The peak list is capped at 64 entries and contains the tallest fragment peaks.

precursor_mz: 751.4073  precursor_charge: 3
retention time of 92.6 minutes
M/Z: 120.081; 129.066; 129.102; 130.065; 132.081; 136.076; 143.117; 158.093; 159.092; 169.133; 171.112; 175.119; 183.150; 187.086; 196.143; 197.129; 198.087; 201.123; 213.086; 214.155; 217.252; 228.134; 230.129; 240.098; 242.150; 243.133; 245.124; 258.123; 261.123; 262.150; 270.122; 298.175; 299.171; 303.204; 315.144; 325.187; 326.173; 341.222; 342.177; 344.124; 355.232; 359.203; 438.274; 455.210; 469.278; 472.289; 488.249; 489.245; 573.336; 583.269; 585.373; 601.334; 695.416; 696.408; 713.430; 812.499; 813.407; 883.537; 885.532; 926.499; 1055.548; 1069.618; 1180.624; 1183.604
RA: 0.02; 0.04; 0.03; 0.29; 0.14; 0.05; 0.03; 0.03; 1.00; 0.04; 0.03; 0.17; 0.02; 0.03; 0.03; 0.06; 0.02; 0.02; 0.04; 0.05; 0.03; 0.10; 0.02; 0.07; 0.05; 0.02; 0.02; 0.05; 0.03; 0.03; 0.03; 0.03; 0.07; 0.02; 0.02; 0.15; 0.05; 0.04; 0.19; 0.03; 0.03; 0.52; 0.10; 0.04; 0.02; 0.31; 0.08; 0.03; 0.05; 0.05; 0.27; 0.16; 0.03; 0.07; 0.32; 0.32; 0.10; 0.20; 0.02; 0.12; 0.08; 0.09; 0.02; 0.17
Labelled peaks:
| m/z | ion |
|---|---|
| 159.092 | W immonium |
| 359.203 | y3 |
| 812.499 | y7 |
| 713.430 | y6 |
| 472.289 | y4 |
| 585.373 | y5 |
| 883.537 | y8 |
| 342.177 | b3-H2O |
| 175.119 | y1 |
| 1183.604 | b10 |
| 601.334 | b5 |
| 325.187 | internal PVQ |
| 926.499 | b8 |
| 228.134 | y4-NH3^2 |
| 438.274 | internal PVQL |
| 813.407 | b7 |
| 1069.618 | y9 |
| 1055.548 | b9 |
| 488.249 | b4 |
| 696.408 | y6-NH3 |
| 299.171 | internal AVQ |
| 197.129 | internal PV |
| 136.076 | Y immonium |
| 583.269 | internal PDIEQ |
| 242.150 | internal QL |
| 214.155 | internal QL-CO |
| 573.336 | a5 |
| 326.173 | internal LPD |
| 258.123 | internal WA |
| 169.133 | internal PV-CO |
| 213.086 | internal PD |
| 455.210 | internal PDIE |
| 261.123 | b2 |
| 143.117 | internal AV-CO |
| 158.093 | y1-NH3 |
| 298.175 | internal LPS |
| 695.416 | y6-H2O |
| 171.112 | internal AV |
| 355.232 | internal QLL |
| 262.150 | y2 |
| 230.129 | internal WA-CO |
| 315.144 | internal QW |
| 243.133 | internal IE |
| 245.124 | y2-NH3 |
Putative peptide: YPVQLPDIEQWAVQLLPSR
Reliability: very strong
PTMs: none | Theoretical neutral mass: 2251.2001 Da | Precursor error: -0.0 ppm | Bond coverage: 15 of 18 | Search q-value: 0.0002 | Species: Aspergillus fumigatus | Measured neutral mass: 2251.200 Da

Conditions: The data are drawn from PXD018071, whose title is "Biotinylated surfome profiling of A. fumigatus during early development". The sample analysed here came from Aspergillus fumigatus CEA10. Experimental condition: strain: CEA10; extract: SDS buffer extract. The digestion used trypsin. The instrument in this experiment was Q Exactive HF.